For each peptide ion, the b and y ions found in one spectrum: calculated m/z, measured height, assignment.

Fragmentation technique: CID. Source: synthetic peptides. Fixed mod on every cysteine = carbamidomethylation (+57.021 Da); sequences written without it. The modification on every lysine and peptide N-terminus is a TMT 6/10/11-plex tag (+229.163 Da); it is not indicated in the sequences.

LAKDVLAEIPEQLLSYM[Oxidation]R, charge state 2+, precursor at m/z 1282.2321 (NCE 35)
mz = 1992.214; h = 10; ann = b14,
mz = 1879.130; h = 7; ann = b13,
mz = 1792.915; h = 10; ann = y15,
mz = 1766.046; h = 6; ann = b12,
mz = 1677.888; h = 46; ann = y14,
mz = 1637.988; h = 26; ann = b11,
mz = 1578.820; h = 13; ann = y13,
mz = 1508.945; h = 1; ann = b10,
mz = 1465.736; h = 18; ann = y12,
mz = 1411.892; h = 100; ann = b9,
mz = 1394.698; h = 16; ann = y11,
mz = 1298.808; h = 64; ann = b8,
mz = 1265.656; h = 24; ann = y10,
mz = 1195.176; h = 12; ann = b17++,
mz = 1169.766; h = 34; ann = b7,
mz = 1152.572; h = 62; ann = y9,
mz = 1121.659; h = 2; ann = b16++,
mz = 1111.109; h = 11; ann = y17++,
mz = 1098.729; h = 28; ann = b6,
mz = 1075.590; h = 7; ann = y16++,
mz = 1055.519; h = 4; ann = y8,
mz = 1040.127; h = 2; ann = b15++,
mz = 996.611; h = 9; ann = b14++,
mz = 985.645; h = 21; ann = b5,
mz = 940.069; h = 7; ann = b13++,
mz = 926.476; h = 11; ann = y7,
mz = 896.961; h = 1; ann = y15++,
mz = 886.576; h = 86; ann = b4,
mz = 883.527; h = 4; ann = b12++,
mz = 798.418; h = 5; ann = y6,
mz = 789.913; h = 1; ann = y13++,
mz = 771.549; h = 12; ann = b3,
mz = 754.976; h = 1; ann = b10++,
mz = 685.334; h = 4; ann = y5,
mz = 633.332; h = 1; ann = y10++,
mz = 576.790; h = 1; ann = y9++,
mz = 572.250; h = 6; ann = y4,
mz = 414.291; h = 2; ann = b2

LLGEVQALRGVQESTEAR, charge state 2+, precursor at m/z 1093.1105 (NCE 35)
mz = 1940.065; h = 100; ann = b16,
mz = 1842.967; h = 4; ann = y17,
mz = 1811.022; h = 9; ann = b15,
mz = 1729.883; h = 7; ann = y16,
mz = 1709.975; h = 7; ann = b14,
mz = 1622.943; h = 87; ann = b13,
mz = 1543.819; h = 16; ann = y14,
mz = 1493.900; h = 16; ann = b12,
mz = 1444.750; h = 4; ann = y13,
mz = 1365.842; h = 13; ann = b11,
mz = 1316.692; h = 7; ann = y12,
mz = 1266.773; h = 7; ann = b10,
mz = 1245.655; h = 7; ann = y11,
mz = 1209.752; h = 40; ann = b9,
mz = 1132.571; h = 4; ann = y10,
mz = 1053.651; h = 56; ann = b8,
mz = 1006.055; h = 56; ann = b17++,
mz = 976.469; h = 76; ann = y9,
mz = 970.536; h = 24; ann = b16++,
mz = 940.567; h = 33; ann = b7,
mz = 921.987; h = 24; ann = y17++,
mz = 919.448; h = 11; ann = y8,
mz = 906.015; h = 11; ann = b15++,
mz = 869.529; h = 36; ann = b6,
mz = 865.445; h = 16; ann = y16++,
mz = 855.491; h = 13; ann = b14++,
mz = 836.934; h = 7; ann = y15++,
mz = 820.380; h = 11; ann = y7,
mz = 811.975; h = 24; ann = b13++,
mz = 772.413; h = 64; ann = y14++,
mz = 741.471; h = 29; ann = b5,
mz = 722.879; h = 4; ann = y13++,
mz = 692.321; h = 11; ann = y6,
mz = 683.424; h = 4; ann = b11++,
mz = 658.849; h = 2; ann = y12++,
mz = 642.402; h = 67; ann = b4,
mz = 633.890; h = 2; ann = b10++,
mz = 605.379; h = 4; ann = b9++,
mz = 563.278; h = 62; ann = y5,
mz = 513.360; h = 16; ann = b3,
mz = 476.246; h = 4; ann = y4,
mz = 456.338; h = 20; ann = b2,
mz = 375.199; h = 2; ann = y3,
mz = 343.254; h = 16; ann = b1

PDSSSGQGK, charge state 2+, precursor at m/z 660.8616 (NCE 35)
mz = 994.500; h = 6; ann = y8,
mz = 945.448; h = 7; ann = b8,
mz = 888.426; h = 12; ann = b7,
mz = 879.473; h = 100; ann = y7,
mz = 792.441; h = 12; ann = y6,
mz = 760.367; h = 5; ann = b6,
mz = 705.409; h = 15; ann = y5,
mz = 703.346; h = 7; ann = b5,
mz = 618.377; h = 22; ann = y4,
mz = 616.314; h = 22; ann = b4,
mz = 561.356; h = 9; ann = y3,
mz = 529.282; h = 12; ann = b3,
mz = 442.250; h = 89; ann = b2,
mz = 433.297; h = 19; ann = y2,
mz = 376.276; h = 18; ann = y1,
mz = 327.223; h = 3; ann = b1

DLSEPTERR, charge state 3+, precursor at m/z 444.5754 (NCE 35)
mz = 1001.499; h = 6; ann = b7,
mz = 674.356; h = 44; ann = b4,
mz = 658.363; h = 3; ann = y5,
mz = 579.304; h = 10; ann = b8++,
mz = 561.310; h = 2; ann = y4,
mz = 545.313; h = 10; ann = b3,
mz = 494.265; h = 15; ann = y8++,
mz = 460.263; h = 2; ann = y3,
mz = 458.281; h = 5; ann = b2,
mz = 394.206; h = 1; ann = y6++,
mz = 345.197; h = 11; ann = b1,
mz = 331.220; h = 7; ann = y2,
mz = 329.685; h = 100; ann = y5++,
mz = 230.635; h = 1; ann = y3++,
mz = 175.119; h = 7; ann = y1,
mz = 166.114; h = 17; ann = y2++

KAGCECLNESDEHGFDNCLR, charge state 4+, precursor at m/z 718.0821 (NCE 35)
mz = 1277.675; h = 2; ann = b7,
mz = 1262.522; h = 1; ann = y10,
mz = 1147.495; h = 1; ann = y9,
mz = 1018.452; h = 6; ann = y8,
mz = 1004.560; h = 2; ann = b5,
mz = 997.902; h = 4; ann = y16++,
mz = 994.964; h = 1; ann = b13++,
mz = 933.381; h = 3; ann = y15++,
mz = 926.435; h = 53; ann = b12++,
mz = 899.070; h = 13; ann = b19+++,
mz = 881.393; h = 54; ann = y7,
mz = 875.517; h = 2; ann = b4,
mz = 861.913; h = 100; ann = b11++,
mz = 853.365; h = 11; ann = y14++,
mz = 824.372; h = 13; ann = y6,
mz = 808.032; h = 5; ann = b17+++,
mz = 804.400; h = 8; ann = b10++,
mz = 796.823; h = 4; ann = y13++,
mz = 770.017; h = 28; ann = b16+++,
mz = 761.633; h = 5; ann = y19+++,
mz = 760.884; h = 26; ann = b9++,
mz = 739.802; h = 2; ann = y12++,
mz = 737.954; h = 1; ann = y18+++,
mz = 731.675; h = 3; ann = b15+++,
mz = 696.362; h = 30; ann = b8++,
mz = 682.652; h = 16; ann = b14+++,
mz = 677.304; h = 20; ann = y5,
mz = 675.281; h = 8; ann = y11++,
mz = 663.645; h = 26; ann = b13+++,
mz = 658.465; h = 5; ann = b2,
mz = 639.341; h = 14; ann = b7++,
mz = 631.765; h = 3; ann = y10++,
mz = 622.590; h = 3; ann = y15+++,
mz = 587.428; h = 5; ann = b1,
mz = 582.799; h = 12; ann = b6++,
mz = 574.251; h = 8; ann = y9++,
mz = 569.246; h = 4; ann = y14+++,
mz = 562.277; h = 22; ann = y4,
mz = 509.730; h = 14; ann = y8++,
mz = 502.784; h = 8; ann = b5++,
mz = 448.234; h = 2; ann = y3,
mz = 438.262; h = 3; ann = b4++,
mz = 358.247; h = 1; ann = b3++,
mz = 329.736; h = 1; ann = b2++,
mz = 288.203; h = 1; ann = y2

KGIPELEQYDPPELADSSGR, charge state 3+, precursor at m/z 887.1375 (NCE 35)
mz = 1631.905; h = 4; ann = b10,
mz = 1353.814; h = 1; ann = b8,
mz = 1306.591; h = 2; ann = y12,
mz = 1225.756; h = 2; ann = b7,
mz = 1143.528; h = 6; ann = y11,
mz = 1127.604; h = 5; ann = b16++,
mz = 1096.713; h = 1; ann = b6,
mz = 1070.091; h = 1; ann = b15++,
mz = 1034.572; h = 1; ann = b14++,
mz = 1028.501; h = 54; ann = y10,
mz = 978.030; h = 1; ann = b13++,
mz = 951.939; h = 1; ann = y17++,
mz = 931.448; h = 6; ann = y9,
mz = 864.982; h = 8; ann = b11++,
mz = 834.395; h = 3; ann = y8,
mz = 816.456; h = 100; ann = b10++,
mz = 758.942; h = 9; ann = b9++,
mz = 757.534; h = 6; ann = b3,
mz = 705.353; h = 3; ann = y7,
mz = 677.411; h = 16; ann = b8++,
mz = 644.450; h = 1; ann = b2,
mz = 613.381; h = 9; ann = b7++,
mz = 592.269; h = 2; ann = y6,
mz = 587.428; h = 1; ann = b1,
mz = 548.860; h = 3; ann = b6++,
mz = 521.231; h = 1; ann = y5,
mz = 514.754; h = 7; ann = y10++,
mz = 492.318; h = 4; ann = b5++,
mz = 406.204; h = 4; ann = y4,
mz = 379.270; h = 2; ann = b3++